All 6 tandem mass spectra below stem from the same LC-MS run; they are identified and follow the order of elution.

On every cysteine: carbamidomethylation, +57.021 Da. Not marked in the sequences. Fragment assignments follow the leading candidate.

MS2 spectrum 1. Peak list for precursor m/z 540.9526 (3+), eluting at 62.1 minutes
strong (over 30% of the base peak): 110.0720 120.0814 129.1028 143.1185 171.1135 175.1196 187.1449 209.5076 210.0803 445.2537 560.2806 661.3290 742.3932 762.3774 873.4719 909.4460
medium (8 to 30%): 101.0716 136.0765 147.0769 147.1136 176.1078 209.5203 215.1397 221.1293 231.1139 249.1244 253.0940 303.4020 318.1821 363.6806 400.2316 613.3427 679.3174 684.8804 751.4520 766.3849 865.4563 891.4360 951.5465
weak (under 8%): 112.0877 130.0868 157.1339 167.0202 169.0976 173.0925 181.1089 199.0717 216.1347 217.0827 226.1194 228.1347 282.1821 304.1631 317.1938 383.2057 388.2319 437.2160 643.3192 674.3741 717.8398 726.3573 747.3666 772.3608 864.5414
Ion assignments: 175.1196 [y1] | 400.2316 [y4] | 613.3427 [y7] | 951.5465 [y11] | 684.8804 [y14^2+] | 742.3932 [y15^2+] | 253.0940 [b2] | 383.2057 [y4-NH3] | 226.1194 [PAG internal] | 110.0720 [immonium H] | 112.0877 [immonium R-NH3] | 120.0814 [immonium F]
Top candidate: HDFNRPAGIAAAPGAR
Conf.: strong
Also possible: n/a
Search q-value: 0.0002

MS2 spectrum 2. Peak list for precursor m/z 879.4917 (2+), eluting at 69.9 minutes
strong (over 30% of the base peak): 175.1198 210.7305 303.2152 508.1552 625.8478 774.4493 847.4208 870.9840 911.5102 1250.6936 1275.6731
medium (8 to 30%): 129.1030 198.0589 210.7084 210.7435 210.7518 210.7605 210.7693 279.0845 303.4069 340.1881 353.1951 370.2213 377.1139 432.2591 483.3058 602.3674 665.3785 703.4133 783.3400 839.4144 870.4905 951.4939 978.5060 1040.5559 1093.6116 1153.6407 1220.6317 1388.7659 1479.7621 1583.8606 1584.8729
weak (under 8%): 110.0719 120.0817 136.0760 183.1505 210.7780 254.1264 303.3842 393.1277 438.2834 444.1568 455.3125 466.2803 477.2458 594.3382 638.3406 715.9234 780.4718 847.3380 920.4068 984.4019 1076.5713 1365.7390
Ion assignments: 175.1198 [y1] | 303.2152 [y2] | 665.3785 [y5] | 978.5060 [y8] | 1275.6731 [y11] | 638.3406 [y11^2+] | 1388.7659 [y12] | 370.2213 [b4] | 483.3058 [b5] | 780.4718 [b8] | 1093.6116 [b11] | 1583.8606 [b15] | 353.1951 [b4-NH3] | 466.2803 [b5-NH3] | 1076.5713 [b11-NH3] | 129.1030 [a2] | 455.3125 [a5] | 870.4905 [parent-H2O^2+] | 870.9840 [parent-NH3^2+] | 120.0817 [immonium F] | 1584.8729 [b15 M+1]
Top candidate: VGGRIPVTPSESFQKR
Conf.: strong
Also possible: n/a
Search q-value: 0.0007
Further peaks fit a co-eluting peptide: M[Oxidation]MNDPLEHATGIEKR/2 at m/z 879.42, with 279.0845 [b2] | 393.1277 [b3] | 432.2591 [y3] | 508.1552 [b4] | 602.3674 [y5] | 703.4133 [y6] | 774.4493 [y7] | 847.3380 [b7] | 911.5102 [y8] | 984.4019 [b8] | 1040.5559 [y9] | 1153.6407 [y10] | 1250.6936 [y11] | 1479.7621 [y13]

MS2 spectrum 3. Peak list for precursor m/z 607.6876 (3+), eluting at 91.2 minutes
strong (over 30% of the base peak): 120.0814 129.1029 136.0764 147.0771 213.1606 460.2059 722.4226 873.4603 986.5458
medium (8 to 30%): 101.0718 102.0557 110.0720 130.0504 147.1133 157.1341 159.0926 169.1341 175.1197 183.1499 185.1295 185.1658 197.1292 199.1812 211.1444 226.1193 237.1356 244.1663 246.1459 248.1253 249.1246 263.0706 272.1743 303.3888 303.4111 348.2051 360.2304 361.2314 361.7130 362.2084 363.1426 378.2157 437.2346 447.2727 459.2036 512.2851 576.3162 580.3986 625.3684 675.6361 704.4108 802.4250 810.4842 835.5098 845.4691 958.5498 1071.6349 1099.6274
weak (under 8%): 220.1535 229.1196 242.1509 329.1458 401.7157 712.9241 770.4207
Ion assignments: 147.1133 [y1] | 512.2851 [y4] | 625.3684 [y5] | 722.4226 [y6] | 361.7130 [y6^2+] | 835.5098 [y7] | 802.4250 [b8] | 401.7157 [b8^2+] | 873.4603 [b9] | 437.2346 [b9^2+] | 986.5458 [b10] | 1099.6274 [b11] | 129.1029 [y1-H2O] | 704.4108 [y6-H2O] | 845.4691 [a9] | 958.5498 [a10] | 1071.6349 [a11] | 348.2051 [PLH internal] | 447.2727 [PLHV internal] | 576.3162 [PLHVE internal] | 102.0557 [immonium E] | 110.0720 [immonium H] | 136.0764 [immonium Y]
Top candidate: YAARPATAALIPLHVEK
Conf.: strong
Also possible: n/a
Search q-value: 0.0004

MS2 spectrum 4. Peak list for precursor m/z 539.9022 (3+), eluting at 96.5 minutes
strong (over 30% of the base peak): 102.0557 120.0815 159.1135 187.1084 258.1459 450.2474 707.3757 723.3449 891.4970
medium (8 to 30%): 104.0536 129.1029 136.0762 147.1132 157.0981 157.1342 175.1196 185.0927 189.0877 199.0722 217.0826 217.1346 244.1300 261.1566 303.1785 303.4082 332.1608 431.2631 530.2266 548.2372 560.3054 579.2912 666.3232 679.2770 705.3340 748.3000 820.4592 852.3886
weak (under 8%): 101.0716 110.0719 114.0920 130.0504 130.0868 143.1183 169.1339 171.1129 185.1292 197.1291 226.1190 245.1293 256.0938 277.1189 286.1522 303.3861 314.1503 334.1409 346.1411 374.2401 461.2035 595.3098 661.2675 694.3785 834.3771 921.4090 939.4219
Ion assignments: 175.1196 [y1] | 303.1785 [y2] | 450.2474 [y3] | 579.2912 [y4] | 666.3232 [y5] | 723.3449 [y6] | 852.3886 [y7] | 939.4219 [y8] | 185.0927 [b2] | 332.1608 [b3] | 548.2372 [b5] | 679.2770 [b6] | 286.1522 [y2-NH3] | 705.3340 [y6-H2O] | 834.3771 [y7-H2O] | 921.4090 [y8-H2O] | 461.2035 [y8-H2O^2+] | 314.1503 [b3-H2O] | 530.2266 [b5-H2O] | 661.2675 [b6-H2O] | 748.3000 [b7-H2O] | 157.0981 [a2] | 101.0716 [immonium Q] | 102.0557 [immonium E] | 104.0536 [immonium M] | 120.0815 [immonium F]
Top candidate: SPFSEMSEGSEFQR
Conf.: very strong
Also possible: n/a
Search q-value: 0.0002

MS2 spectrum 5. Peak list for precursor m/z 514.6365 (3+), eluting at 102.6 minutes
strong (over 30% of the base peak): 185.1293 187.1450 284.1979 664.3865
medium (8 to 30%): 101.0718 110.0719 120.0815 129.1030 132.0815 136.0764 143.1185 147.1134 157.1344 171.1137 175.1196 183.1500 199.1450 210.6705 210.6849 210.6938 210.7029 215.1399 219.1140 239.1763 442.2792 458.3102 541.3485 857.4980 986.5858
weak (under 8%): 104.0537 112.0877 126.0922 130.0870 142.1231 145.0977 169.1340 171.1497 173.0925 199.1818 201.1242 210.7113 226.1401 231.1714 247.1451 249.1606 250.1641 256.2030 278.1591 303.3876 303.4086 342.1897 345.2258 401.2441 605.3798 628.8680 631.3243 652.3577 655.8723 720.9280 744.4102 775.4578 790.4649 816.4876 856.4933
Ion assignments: 175.1196 [y1] | 345.2258 [y3] | 458.3102 [y4] | 605.3798 [y5] | 790.4649 [y7] | 986.5858 [y9] | 628.8680 [y11^2+] | 664.3865 [y12^2+] | 720.9280 [y13^2+] | 215.1399 [b2] | 655.8723 [y12-NH3^2+] | 187.1450 [a2] | 284.1979 [LGI internal] | 342.1897 [ANR internal] | 112.0877 [immonium R-NH3] | 120.0815 [immonium F]
Top candidate: TIANRPVNAFLGIR
Conf.: very strong
Also possible: n/a
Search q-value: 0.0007

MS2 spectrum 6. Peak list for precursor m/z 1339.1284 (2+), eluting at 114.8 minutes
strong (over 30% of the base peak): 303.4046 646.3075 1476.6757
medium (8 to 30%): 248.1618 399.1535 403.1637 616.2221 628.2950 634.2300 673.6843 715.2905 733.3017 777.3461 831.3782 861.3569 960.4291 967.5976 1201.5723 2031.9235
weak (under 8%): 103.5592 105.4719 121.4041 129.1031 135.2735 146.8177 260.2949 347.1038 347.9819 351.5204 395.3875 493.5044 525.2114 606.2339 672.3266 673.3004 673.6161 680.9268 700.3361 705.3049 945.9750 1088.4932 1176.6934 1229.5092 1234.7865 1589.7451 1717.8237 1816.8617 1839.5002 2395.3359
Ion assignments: 248.1618 [y2] | 646.3075 [y6] | 777.3461 [y7] | 1476.6757 [y13] | 1589.7451 [y14] | 1717.8237 [y15] | 403.1637 [b3] | 634.2300 [b5] | 733.3017 [b6] | 861.3569 [b7] | 960.4291 [b8] | 1088.4932 [b9] | 1201.5723 [b10] | 2031.9235 [b17] | 129.1031 [y1-H2O] | 628.2950 [y6-H2O] | 616.2221 [b5-H2O] | 715.2905 [b6-H2O] | 606.2339 [a5] | 705.3049 [a6] | 347.1038 [DCA internal] | 399.1535 [PGED internal] | 700.3361 [PDKEMV internal]
Top candidate: TWDCAVQVQIPDKEMVMPGEDTK
Conf.: strong
Also possible: n/a
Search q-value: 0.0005

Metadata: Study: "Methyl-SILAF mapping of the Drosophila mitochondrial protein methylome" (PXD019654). The sample comes from Drosophila melanogaster. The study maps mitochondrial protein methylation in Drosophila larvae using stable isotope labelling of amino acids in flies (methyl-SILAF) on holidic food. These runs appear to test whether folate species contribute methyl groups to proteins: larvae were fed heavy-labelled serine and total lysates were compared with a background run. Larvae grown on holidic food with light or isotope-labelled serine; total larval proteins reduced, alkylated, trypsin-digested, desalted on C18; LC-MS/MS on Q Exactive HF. Digestion protease: trypsin. Fragmentation used: HCD.